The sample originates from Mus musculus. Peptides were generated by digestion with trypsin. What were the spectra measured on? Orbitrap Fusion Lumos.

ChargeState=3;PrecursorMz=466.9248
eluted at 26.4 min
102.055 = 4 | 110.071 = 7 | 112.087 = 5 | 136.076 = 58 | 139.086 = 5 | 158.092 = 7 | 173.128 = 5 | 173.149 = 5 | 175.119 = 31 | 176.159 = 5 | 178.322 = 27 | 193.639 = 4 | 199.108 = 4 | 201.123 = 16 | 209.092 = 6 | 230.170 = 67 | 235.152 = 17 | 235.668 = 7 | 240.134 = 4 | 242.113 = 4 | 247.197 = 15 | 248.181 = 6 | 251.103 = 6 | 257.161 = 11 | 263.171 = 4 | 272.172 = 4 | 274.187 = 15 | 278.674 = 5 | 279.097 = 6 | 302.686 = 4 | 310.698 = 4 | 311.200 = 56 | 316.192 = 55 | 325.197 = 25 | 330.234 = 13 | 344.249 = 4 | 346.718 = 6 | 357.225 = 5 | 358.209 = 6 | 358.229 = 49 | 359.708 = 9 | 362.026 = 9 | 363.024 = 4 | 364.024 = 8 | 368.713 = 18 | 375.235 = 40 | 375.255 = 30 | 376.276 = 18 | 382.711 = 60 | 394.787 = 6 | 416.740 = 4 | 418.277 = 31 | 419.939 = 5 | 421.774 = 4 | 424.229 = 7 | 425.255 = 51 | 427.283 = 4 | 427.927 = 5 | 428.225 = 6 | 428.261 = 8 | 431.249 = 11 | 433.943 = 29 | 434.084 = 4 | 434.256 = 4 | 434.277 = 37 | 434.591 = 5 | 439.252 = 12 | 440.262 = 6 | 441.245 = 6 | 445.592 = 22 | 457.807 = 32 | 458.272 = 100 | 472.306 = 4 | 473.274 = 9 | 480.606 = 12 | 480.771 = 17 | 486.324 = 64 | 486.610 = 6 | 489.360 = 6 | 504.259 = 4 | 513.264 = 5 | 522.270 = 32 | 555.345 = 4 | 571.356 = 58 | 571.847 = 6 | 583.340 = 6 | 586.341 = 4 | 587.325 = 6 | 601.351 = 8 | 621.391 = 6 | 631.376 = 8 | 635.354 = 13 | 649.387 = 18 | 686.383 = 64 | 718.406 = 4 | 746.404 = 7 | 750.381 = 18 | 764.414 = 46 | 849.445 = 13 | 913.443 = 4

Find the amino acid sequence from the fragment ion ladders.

The precursor ion at m/z 466.9248 carries charge 3+, so its neutral mass is 1397.753 Da.

For the y series, read from the C-terminus and start from water plus a proton (19.018):
y1 175.119: +156.101 = R
y2 274.187: +99.068 = V
y3 375.235: +101.048 = T
y4 522.270: +147.035 = M(+15.99)
y5 635.354: +113.084 = L/I
y6 750.381: +115.027 = D
y7 913.443: +163.062 = Y
Delta (MH+ - last y): 485.32 = possibly K(+229.16) + Q (order not shown)

b ladder from the N-terminus, baseline proton = 1.007:
b2 486.324: +485.317 = possibly K(+229.16) + Q (order not shown)
b3 649.387: +163.063 = Y
b4 764.414: +115.027 = D

That gives [485.317 Da]YDLM[Oxidation]TVR; these steps do not settle the rest. L stands for leucine or isoleucine, which have the same mass.

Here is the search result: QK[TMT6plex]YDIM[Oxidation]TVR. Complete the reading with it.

Gap 485.317 -> QK[TMT6plex] (485.316)
Total: 1397.754 Da calculated, 1397.753 Da from the precursor.

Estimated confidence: 99%
Fragment assignments:
175.119,y1
274.187,y2
375.235,y3
522.270,y4
635.354,y5
750.381,y6
913.443,y7
486.324,b2
649.387,b3
325.197,b3++
764.414,b4
382.711,b4++
439.252,b5++
158.092,y1-NH3
257.161,y2-NH3
357.225,y3-H2O
358.209,y3-NH3
458.272,y4-CH4SO
504.259,y4-H2O
571.356,y5-CH4SO
686.383,y6-CH4SO
849.445,y7-CH4SO
235.152,b2-NH3++
631.376,b3-H2O
316.192,b3-H2O++
746.404,b4-H2O
621.391,a3
445.592,precursor-CH4SO+++
112.087,imm R-NH3
136.076,imm Y
230.170,tag ion